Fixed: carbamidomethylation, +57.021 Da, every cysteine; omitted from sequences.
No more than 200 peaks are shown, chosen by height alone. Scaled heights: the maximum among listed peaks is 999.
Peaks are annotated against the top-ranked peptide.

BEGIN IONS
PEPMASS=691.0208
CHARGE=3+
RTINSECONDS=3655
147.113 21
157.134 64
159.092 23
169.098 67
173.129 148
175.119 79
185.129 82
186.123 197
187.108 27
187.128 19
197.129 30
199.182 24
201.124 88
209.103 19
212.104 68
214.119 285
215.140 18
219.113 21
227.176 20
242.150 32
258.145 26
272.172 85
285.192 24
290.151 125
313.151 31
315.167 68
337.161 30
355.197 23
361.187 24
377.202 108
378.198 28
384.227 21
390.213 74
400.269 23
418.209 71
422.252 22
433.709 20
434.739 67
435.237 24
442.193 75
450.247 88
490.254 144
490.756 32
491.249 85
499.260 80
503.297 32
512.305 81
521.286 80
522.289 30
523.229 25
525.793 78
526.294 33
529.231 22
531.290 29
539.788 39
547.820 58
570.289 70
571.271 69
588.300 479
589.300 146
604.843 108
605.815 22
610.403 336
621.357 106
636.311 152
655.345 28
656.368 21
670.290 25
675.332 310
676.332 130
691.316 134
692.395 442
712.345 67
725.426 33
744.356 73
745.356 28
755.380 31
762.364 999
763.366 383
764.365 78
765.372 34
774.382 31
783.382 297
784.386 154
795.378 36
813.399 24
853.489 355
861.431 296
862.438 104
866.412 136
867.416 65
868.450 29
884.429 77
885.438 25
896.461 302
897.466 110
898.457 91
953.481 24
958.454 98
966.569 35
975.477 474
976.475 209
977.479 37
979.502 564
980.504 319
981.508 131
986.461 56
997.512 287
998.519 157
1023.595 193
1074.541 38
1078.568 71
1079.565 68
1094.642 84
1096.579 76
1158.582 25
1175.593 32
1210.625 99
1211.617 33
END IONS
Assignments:
mz,ion
147.113,y1
377.202,y3
491.249,y4
588.300,y5
675.332,y6
762.364,y7
861.431,y8
975.477,y9
1074.541,y10
1175.593,y11
185.129,b2
242.150,b3
450.247,b5
521.286,b6
636.311,b7
783.382,b8
896.461,b9
997.512,b10
499.260,b10^2
1096.579,b11
1210.625,b12
605.815,b12^2
655.345,b13^2
898.457,b18^2
258.145,y2-H2O
570.289,y5-H2O
571.271,y5-NH3
744.356,y7-H2O
958.454,y9-NH3
490.254,b10-H2O^2
1078.568,b11-H2O
539.788,b11-H2O^2
157.134,a2
422.252,a5
755.380,a8
169.098,internal-VS-H2O
173.129,internal-TV-CO
186.123,internal-VN-CO
187.108,internal-VS
197.129,internal-LT-H2O
201.124,internal-TV
209.103,internal-AH
212.104,internal-PN
214.119,internal-VN
215.140,internal-LT
313.151,internal-PNT
315.167,internal-TVN
337.161,internal-AGAH
442.193,internal-PNTE
187.128,internal-VN-CO+i
490.756,b10-H2O^2+i
522.289,b6+i
589.300,y5+i
676.332,y6+i
745.356,y7-H2O+i
763.366,y7+i
764.365,y7+2i
765.372,y7+3i
784.386,b8+i
862.438,y8+i
897.466,b9+i
976.475,y9+i
977.479,y9+2i
998.519,b10+i
1079.565,b11-H2O+i
Shortlist:
1. IAGAHADFLTVNVSSPNTEK [99%]
Modifications: none; Elemental formula: C90H143N25O31; Precursor error: +1.2 ppm; Matched intensity: 64%; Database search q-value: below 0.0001; Stretches of unproven order: I1-A2, A4-H5

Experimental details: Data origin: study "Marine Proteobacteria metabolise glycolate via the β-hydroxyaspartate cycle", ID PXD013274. This sample is of Paracoccus denitrificans PD1222 origin. Conditions of this sample: strain: PD1222; material: cells; time: mid-exponential phase; extract: SDS lysate, tryptic peptides (SP3). The digest was prepared with trypsin. Instrument | Q Exactive.